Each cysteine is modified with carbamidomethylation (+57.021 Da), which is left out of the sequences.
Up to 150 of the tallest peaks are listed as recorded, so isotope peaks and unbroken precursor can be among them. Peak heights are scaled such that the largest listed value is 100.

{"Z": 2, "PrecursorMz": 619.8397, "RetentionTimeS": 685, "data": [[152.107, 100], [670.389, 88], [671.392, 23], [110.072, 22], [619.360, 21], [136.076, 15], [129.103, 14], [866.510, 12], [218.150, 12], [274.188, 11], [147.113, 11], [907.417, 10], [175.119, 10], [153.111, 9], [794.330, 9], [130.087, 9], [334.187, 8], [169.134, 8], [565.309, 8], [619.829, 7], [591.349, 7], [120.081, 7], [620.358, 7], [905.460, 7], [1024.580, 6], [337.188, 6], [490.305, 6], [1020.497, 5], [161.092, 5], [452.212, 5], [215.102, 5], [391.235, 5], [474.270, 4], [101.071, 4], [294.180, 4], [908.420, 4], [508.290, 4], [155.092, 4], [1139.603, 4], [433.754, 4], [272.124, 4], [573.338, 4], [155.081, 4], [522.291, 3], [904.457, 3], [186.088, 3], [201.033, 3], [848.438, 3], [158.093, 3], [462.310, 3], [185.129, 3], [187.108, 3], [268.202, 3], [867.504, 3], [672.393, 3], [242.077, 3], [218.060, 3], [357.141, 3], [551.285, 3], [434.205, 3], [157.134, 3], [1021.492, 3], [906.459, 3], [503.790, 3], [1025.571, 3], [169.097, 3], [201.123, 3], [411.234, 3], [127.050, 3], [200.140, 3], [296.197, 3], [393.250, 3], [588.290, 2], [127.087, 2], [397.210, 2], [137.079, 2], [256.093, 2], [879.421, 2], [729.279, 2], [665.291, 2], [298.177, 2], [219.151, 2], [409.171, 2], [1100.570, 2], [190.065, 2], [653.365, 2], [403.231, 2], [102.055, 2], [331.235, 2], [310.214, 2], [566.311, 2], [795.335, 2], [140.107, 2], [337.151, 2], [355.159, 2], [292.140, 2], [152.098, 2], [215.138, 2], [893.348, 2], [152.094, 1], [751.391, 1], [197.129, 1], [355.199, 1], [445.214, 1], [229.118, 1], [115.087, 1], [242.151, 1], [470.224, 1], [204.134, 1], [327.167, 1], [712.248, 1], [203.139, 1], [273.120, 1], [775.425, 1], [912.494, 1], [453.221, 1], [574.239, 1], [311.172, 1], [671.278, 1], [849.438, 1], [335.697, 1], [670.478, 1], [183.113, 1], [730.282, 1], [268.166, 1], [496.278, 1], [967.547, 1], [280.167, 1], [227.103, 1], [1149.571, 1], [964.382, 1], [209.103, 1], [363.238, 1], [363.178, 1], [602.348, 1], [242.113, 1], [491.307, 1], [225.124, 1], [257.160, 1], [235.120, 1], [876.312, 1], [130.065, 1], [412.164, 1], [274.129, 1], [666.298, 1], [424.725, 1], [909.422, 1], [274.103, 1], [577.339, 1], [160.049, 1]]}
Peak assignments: 175.119 is y(1), 274.188 is y(2), 403.231 is y(3), 474.270 is y(4), 573.338 is y(5), 670.389 is y(6), 335.697 is y(6)^2+, 866.510 is y(7), 433.754 is y(7)^2+, 967.547 is y(8), 1024.580 is y(9), 1139.603 is y(10), 215.102 is b(2), 272.124 is b(3), 158.093 is y(1)-NH3, 257.160 is y(2)-NH3, 653.365 is y(6)-NH3, 503.790 is y(9)-H2O^2+, 355.159 is b(4)-H2O, 551.285 is b(5)-H2O, 187.108 is a(2), 256.093 is int. DGT-H2O, 268.166 is int. PVA, 274.103 is int. DGT, 337.188 is int. GTK(+68.03)-H2O, 355.199 is int. GTK(+68.03), 393.250 is int. K(+68.03)PV, 397.210 is int. PVAE, 470.224 is int. DGTK(+68.03), 496.278 is int. PVAEV, 102.055 is imm(E), 671.392 is y(6) iso1, 672.393 is y(6) iso2
Best candidate: VDGTK(+68.03)PVAEVR [confident, 99%]
PTMs: crotonylation on K5 | Calculated mass: 1237.6667 Da | Intensity explained: 31% | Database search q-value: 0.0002 | Taxon: Escherichia coli

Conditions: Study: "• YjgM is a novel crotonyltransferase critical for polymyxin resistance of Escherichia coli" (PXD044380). The sample under study is from Escherichia coli. Conditions of this sample: material: whole-cell protein; genotype: wild type; extract: crotonyl-lysine peptide enrichment. Cleavage enzyme: trypsin. Setup: Q Exactive, HCD.